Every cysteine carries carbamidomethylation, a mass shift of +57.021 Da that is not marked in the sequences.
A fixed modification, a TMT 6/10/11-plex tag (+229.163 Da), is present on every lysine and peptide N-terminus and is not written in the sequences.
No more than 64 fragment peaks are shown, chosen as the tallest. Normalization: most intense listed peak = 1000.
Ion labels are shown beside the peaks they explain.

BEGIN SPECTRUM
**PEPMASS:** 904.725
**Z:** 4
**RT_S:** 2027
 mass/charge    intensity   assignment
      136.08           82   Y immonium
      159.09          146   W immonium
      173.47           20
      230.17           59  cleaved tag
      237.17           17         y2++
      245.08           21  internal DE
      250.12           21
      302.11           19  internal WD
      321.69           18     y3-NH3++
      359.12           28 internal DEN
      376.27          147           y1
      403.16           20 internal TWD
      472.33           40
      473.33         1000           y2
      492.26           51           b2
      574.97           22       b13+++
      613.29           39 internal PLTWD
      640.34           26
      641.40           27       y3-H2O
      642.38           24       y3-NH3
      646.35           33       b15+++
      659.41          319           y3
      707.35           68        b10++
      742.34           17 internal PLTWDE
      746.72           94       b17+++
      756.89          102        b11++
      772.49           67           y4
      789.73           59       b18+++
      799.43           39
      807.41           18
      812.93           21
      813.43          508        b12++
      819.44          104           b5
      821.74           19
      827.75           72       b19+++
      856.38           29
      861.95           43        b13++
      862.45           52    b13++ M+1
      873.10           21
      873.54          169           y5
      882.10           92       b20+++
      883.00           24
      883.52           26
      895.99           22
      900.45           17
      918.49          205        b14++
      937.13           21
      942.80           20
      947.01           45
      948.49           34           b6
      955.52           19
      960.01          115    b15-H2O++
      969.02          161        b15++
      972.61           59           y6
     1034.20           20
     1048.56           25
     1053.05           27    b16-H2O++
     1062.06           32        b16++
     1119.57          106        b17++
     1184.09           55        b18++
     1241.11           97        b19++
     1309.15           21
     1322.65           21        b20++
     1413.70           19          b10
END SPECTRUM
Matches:
1) FDLVDEHGRDVLPLTWDENYVTLWPK (0.99)
Mods: only the fixed ones | Theoretical neutral mass: 3614.8815 Da | Explained intensity: 90% | From protein: Hydrolase-like protein (CTHT_0049390, G0SB94) | Position in protein: 836-861 | Organism: Chaetomium thermophilum | Residues whose order the peaks leave open: F1-D2, L3-D5, H7-D10

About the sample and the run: The sample analysed here came from Thermochaetoides thermophila. Sample details: strain: CGMCC 3.17990; material: mycelium; medium: CCM medium; time: 3 days growth; temperature: 30, 50 and 55 °C mixed in one TMT set; fraction: 6. Protein cleavage by trypsin. Note that the data were acquired on Q Exactive Plus with HCD fragmentation.